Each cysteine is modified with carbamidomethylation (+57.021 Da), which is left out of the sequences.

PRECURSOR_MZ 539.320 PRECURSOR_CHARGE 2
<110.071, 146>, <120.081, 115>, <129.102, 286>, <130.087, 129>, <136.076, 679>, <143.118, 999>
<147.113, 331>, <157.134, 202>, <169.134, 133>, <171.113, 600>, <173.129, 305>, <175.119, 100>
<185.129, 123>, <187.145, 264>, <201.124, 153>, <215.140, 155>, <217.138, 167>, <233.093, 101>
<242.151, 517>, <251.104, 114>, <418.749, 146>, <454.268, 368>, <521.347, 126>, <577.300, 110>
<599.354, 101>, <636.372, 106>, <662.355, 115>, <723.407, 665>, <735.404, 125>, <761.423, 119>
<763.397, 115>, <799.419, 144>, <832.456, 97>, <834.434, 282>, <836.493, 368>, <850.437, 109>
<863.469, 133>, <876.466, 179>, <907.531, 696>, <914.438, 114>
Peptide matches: {"GIALSDKFVK": "99%"}
PTMs: none
Explained intensity: 64%
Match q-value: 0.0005
Order not fixed by the main ion series: G1-I2, K7-F8
Fragment ions: 147.11 y1, 521.35 y4, 636.37 y5, 723.41 y6, 836.49 y7, 418.75 y7^2, 907.53 y8, 454.27 y8^2, 171.11 b2, 242.15 b3, 832.46 b8, 129.10 y1-H2O, 130.09 y1-NH3, 143.12 a2, 157.13 int(IA-CO), 173.13 int(LS-CO), 185.13 int(IA), 201.12 int(LS), 120.08 imm. F

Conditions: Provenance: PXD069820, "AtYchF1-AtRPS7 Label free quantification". The sample derives from Arabidopsis thaliana. Digested with trypsin. MS instrument: Orbitrap Fusion Lumos | fragmentation: HCD.